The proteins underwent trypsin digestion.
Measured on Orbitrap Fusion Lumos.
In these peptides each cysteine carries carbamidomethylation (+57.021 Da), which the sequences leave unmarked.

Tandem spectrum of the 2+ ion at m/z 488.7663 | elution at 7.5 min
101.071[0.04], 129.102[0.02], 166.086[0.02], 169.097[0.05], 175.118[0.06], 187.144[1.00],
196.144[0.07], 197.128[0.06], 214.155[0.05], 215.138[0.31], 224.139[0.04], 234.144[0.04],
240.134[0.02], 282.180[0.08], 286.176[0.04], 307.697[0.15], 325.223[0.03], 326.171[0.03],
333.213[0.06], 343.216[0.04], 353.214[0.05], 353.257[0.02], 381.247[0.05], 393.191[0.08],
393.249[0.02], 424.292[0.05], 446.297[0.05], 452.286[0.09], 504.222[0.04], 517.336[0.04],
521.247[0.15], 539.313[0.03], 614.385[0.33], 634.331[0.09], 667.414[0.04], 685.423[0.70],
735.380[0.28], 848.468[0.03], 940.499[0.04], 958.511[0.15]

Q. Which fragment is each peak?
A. 101.071 -> a1 | 175.118 -> y1 | 214.155 -> a2 | 224.139 -> b2-H2O | 326.171 -> b3-NH3 | 393.191 -> y3 | 504.222 -> y4-NH3 | 521.247 -> y4 | 634.331 -> y5 | 735.380 -> y6 | 848.468 -> y7

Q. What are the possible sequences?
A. QLTLQSMR
P(correct): 99%

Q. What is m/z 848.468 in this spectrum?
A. m/z 848.468 = y7; the last 7 residues (LTLQSMR), charge 1+.